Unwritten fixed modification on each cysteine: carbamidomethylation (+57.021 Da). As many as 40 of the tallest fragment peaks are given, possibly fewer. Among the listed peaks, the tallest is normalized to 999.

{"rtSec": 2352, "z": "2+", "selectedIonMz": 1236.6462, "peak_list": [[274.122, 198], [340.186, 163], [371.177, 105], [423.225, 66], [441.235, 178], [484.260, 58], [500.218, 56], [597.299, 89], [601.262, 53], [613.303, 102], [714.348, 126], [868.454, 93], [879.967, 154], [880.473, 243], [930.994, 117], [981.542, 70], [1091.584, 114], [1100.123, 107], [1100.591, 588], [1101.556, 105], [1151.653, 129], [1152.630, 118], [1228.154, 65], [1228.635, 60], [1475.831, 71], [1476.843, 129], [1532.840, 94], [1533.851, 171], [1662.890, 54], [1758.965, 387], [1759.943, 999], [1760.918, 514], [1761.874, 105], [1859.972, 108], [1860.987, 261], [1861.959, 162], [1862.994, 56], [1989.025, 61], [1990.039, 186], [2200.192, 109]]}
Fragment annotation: b2 = 274.122, int(PIE) = 340.186, b3 = 371.177, int(PIET) = 441.235, b4 = 484.260, int(CPIE) = 500.218, y5 = 597.299, b5 = 613.303, b6 = 714.348, y8 = 868.454, y17²⁺ = 879.967, y17²⁺ 13C = 880.473, y9 = 981.542, y21-NH3²⁺ = 1091.584, y11 = 1151.653, precursor-NH3²⁺ = 1228.154, y14 = 1475.831, y15 = 1532.840, y15 13C = 1533.851, y17 = 1758.965, y18 = 1859.972, y19 = 1989.025
Proposed peptides:
#1 ICPIETPEGPNIGLIASLSTYAR: near certain, 99%
Molecular formula: C109H178N28O35S
Explained intensity: 43%
Backbone bonds with an ion: 11 of 22
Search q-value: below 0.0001
Protein match: DNA-directed RNA polymerase subunit beta (rpoB, Q1D7U3)
Location: 580-602
Protein's organism: Myxococcus xanthus
Neutral mass: 2471.278 Da
Order not fixed by the main ion series: I1-C2, P7-E8, P10-I12, G13-L14, A16-L18, S19-R23

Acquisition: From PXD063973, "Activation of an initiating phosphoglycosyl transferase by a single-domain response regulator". Species sampled: Myxococcus xanthus DK 1622. Recorded for this sample: strain: DK1622 background; material: cells. Digestion of the proteins employed trypsin. For these measurements the instrument was Orbitrap Exploris 480 and fragmentation was done by HCD.